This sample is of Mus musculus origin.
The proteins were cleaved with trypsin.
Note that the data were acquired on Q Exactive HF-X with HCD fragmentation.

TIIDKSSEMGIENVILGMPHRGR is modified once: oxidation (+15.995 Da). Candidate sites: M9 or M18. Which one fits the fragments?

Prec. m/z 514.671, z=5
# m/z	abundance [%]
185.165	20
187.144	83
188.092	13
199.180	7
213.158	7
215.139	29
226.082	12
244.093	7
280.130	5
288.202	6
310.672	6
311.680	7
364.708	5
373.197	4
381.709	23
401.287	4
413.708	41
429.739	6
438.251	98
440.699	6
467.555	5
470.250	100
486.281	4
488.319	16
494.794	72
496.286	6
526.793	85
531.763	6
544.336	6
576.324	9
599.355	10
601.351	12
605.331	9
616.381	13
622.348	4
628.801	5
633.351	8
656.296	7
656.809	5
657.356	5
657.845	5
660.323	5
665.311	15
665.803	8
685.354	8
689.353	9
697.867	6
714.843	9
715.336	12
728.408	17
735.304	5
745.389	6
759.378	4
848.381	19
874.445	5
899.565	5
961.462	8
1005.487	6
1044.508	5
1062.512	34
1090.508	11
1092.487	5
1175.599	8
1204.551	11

Take y7²⁺ at 413.708, y8²⁺ at 470.250 and y9²⁺ at 526.793: this evidence fits M18 and not M9. The site is M18, and the peptide is written TIIDKSSEMGIENVILGM(+15.99)PHRGR.

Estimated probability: 0.99
Fragment ions: 622.348 y5 | 311.680 y5²⁺ | 413.708 y7²⁺ | 470.250 y8²⁺ | 526.793 y9²⁺ | 576.324 y10²⁺ | 633.351 y11²⁺ | 697.867 y12²⁺ | 215.139 b2 | 874.445 b8 | 1005.487 b9 | 1062.512 b10 | 531.763 b10²⁺ | 1175.599 b11 | 759.378 b14²⁺ | 605.331 y5-NH3 | 381.709 y7-CH4SO²⁺ | 438.251 y8-CH4SO²⁺ | 494.794 y9-CH4SO²⁺ | 601.351 y11-CH4SO²⁺ | 689.353 y12-NH3²⁺ | 1044.508 b10-H2O | 187.144 a2 | 185.165 int VI-CO | 213.158 int VI | 226.082 int EN-H2O | 244.093 int EN